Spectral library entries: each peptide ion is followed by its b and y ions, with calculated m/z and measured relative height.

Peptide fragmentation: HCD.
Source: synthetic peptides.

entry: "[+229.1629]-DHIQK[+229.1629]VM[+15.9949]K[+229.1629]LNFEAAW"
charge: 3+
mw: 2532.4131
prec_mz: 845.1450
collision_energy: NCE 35
mz_array: [205.097, 276.134, 345.197, 482.256, 540.832, 590.366, 595.340, 723.399, 970.047, 1080.657, 1094.132, 1095.119, 1207.667]
intensity_array: [409, 197, 999, 515, 439, 242, 303, 242, 91, 76, 61, 76, 61]
label: ["y1", "y2", "b1", "b2", "b5(2+)", "b6(2+)", "b3", "b4", "y12(2+)", "b5", "b12(2+)", "y14(2+)", "y8"]

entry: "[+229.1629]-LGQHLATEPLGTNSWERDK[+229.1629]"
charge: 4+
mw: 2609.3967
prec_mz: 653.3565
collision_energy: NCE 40
mz_array: [324.206, 333.200, 343.254, 376.276, 389.742, 400.276, 425.261, 475.785, 491.303, 525.282, 528.334, 540.306, 582.304, 632.828, 647.404, 661.339, 665.393, 717.881, 766.407, 776.446, 778.477, 830.928, 849.514, 881.452, 916.971, 917.986, 962.526, 973.513, 1049.558, 1079.605, 1163.601, 1264.648, 1321.670, 1434.754, 1531.807]
intensity_array: [50, 639, 50, 180, 170, 120, 100, 20, 50, 20, 999, 20, 20, 30, 30, 170, 390, 120, 549, 10, 40, 50, 30, 90, 110, 40, 20, 20, 20, 10, 30, 20, 60, 20, 30]
label: ["y3(2+)", "b4(2+)", "b1", "y1", "b5(2+)", "b2", "b6(2+)", "b7(2+)", "y2", "y6(2+)", "b3", "b8(2+)", "y7(2+)", "y8(2+)", "y3", "y9(2+)", "b4", "y10(2+)", "y11(2+)", "y4", "b5", "y12(2+)", "b6", "y13(2+)", "y14(2+)", "b15(2+)", "y5", "y15(2+)", "y6", "b8", "y7", "y8", "y9", "y10", "y11"]

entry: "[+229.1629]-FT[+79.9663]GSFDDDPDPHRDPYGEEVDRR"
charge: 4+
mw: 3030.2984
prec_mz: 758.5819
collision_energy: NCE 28
mz_array: [166.114, 175.119, 273.161, 331.220, 337.683, 377.239, 430.715, 542.597, 558.253, 560.773, 613.291, 651.633, 689.975, 702.306, 813.393, 825.358, 956.391, 964.401, 1079.428, 1194.455, 1406.535]
intensity_array: [260, 50, 30, 40, 40, 20, 10, 889, 50, 559, 999, 110, 40, 20, 40, 70, 70, 30, 30, 130, 40]
label: ["y2(2+)", "y1", "y4(2+)", "y2", "y5(2+)", "b1", "y7(2+)", "y13(3+)", "b2", "y9(2+)", "y15(3+)", "y16(3+)", "y17(3+)", "b4", "y13(2+)", "y21(3+)", "b14(2+)", "b6", "b7", "b8", "b10"]

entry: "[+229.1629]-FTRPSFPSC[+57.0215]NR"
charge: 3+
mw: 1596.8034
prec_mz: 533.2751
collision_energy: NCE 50
mz_array: [175.119, 289.162, 317.697, 366.224, 377.239, 409.740, 449.193, 478.286, 483.274, 536.225, 575.316, 633.277, 634.387, 818.472, 867.378, 964.431]
intensity_array: [999, 200, 140, 100, 839, 240, 150, 430, 130, 450, 50, 789, 40, 40, 160, 320]
label: ["y1", "y2", "b3(2+)", "b4(2+)", "b1", "b5(2+)", "y3", "b2", "b6(2+)", "y4", "b8(2+)", "y5", "b3", "b5", "y7", "y8"]

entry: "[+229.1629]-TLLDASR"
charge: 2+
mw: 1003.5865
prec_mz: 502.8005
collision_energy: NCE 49
mz_array: [175.119, 262.151, 331.218, 333.188, 444.302, 448.215, 557.386, 561.299, 672.413, 674.383, 743.450]
intensity_array: [999, 130, 649, 959, 689, 100, 230, 60, 729, 60, 30]
label: ["y1", "y2", "b1", "y3", "b2", "y4", "b3", "y5", "b4", "y6", "b5"]

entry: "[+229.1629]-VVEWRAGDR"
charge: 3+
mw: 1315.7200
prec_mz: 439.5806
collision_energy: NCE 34
mz_array: [175.119, 287.656, 290.146, 329.239, 347.167, 380.696, 418.204, 428.307, 445.217, 450.269, 494.752, 557.350, 571.811, 988.496]
intensity_array: [719, 40, 20, 440, 140, 999, 519, 480, 20, 80, 120, 659, 210, 40]
label: ["y1", "y5(2+)", "y2", "b1", "y3", "y6(2+)", "y4", "b2", "y7(2+)", "b5(2+)", "y8(2+)", "b3", "b8(2+)", "y8"]

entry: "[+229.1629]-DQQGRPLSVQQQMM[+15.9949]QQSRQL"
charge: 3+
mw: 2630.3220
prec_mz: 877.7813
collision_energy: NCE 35
mz_array: [260.160, 345.197, 407.722, 416.262, 473.256, 503.294, 512.790, 556.307, 601.314, 605.841, 631.352, 658.336, 669.870, 733.899, 759.411, 797.929, 814.437, 863.449]
intensity_array: [91, 908, 545, 182, 182, 182, 91, 272, 272, 272, 182, 182, 636, 726, 272, 999, 272, 636]
label: ["y2", "b1", "b5(2+)", "y3", "b2", "y4", "b7(2+)", "b8(2+)", "b3", "b9(2+)", "y5", "b4", "b10(2+)", "b11(2+)", "y6", "b12(2+)", "b5", "b13(2+)"]

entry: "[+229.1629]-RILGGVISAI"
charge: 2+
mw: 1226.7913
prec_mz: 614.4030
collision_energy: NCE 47
mz_array: [132.102, 203.139, 290.171, 363.745, 386.271, 413.279, 469.821, 513.337, 612.439, 669.461, 726.482, 825.551, 938.635, 1025.667]
intensity_array: [569, 270, 30, 989, 320, 529, 250, 130, 40, 110, 999, 789, 50, 50]
label: ["y1", "y2", "y3", "b5(2+)", "b1", "b6(2+)", "b7(2+)", "b8(2+)", "b3", "b4", "b5", "b6", "b7", "b8"]

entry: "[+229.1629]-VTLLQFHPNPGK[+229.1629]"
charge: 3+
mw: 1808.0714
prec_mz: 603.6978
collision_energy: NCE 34
mz_array: [265.679, 322.700, 329.239, 371.226, 376.276, 430.286, 433.297, 439.756, 513.290, 530.350, 534.824, 543.370, 577.319, 583.350, 633.861, 640.372, 644.393, 656.454, 740.927, 741.446, 784.513, 878.505, 931.581, 1068.640]
intensity_array: [160, 50, 100, 240, 90, 40, 70, 80, 20, 999, 280, 160, 10, 40, 10, 170, 130, 160, 30, 619, 330, 10, 310, 70]
label: ["y3(2+)", "y4(2+)", "b1", "y5(2+)", "y1", "b2", "y2", "y6(2+)", "y7(2+)", "y3", "b7(2+)", "b3", "y8(2+)", "b8(2+)", "y9(2+)", "b9(2+)", "y4", "b4", "y11(2+)", "y5", "b5", "y6", "b6", "b7"]

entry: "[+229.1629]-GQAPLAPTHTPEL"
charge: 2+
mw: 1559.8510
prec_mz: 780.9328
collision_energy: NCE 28
mz_array: [358.197, 415.250, 459.245, 486.287, 551.814, 596.304, 602.338, 696.424, 715.385, 767.461, 794.404, 965.562, 1075.578, 1102.621, 1203.668]
intensity_array: [270, 30, 90, 70, 230, 40, 999, 70, 160, 290, 80, 100, 20, 80, 150]
label: ["y3", "b2", "y4", "b3", "b9(2+)", "y5", "b10(2+)", "b5", "b12(2+)", "b6", "y7", "b8", "y10", "b9", "b10"]

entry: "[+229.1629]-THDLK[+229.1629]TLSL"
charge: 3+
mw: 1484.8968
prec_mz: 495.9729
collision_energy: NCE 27
mz_array: [110.071, 132.102, 219.134, 234.642, 292.156, 332.218, 348.698, 433.266, 468.277, 527.326, 577.850, 578.350, 583.304, 634.392, 677.908, 790.524]
intensity_array: [83, 194, 722, 167, 722, 83, 333, 56, 222, 999, 833, 389, 194, 944, 361, 194]
label: ["immonium H", "y1", "y2", "b2(2+)", "b3(2+)", "y3", "b4(2+)", "y4", "b2", "b5(2+)", "b6(2+)", "y8(2+)", "b3", "b7(2+)", "b8(2+)", "y5"]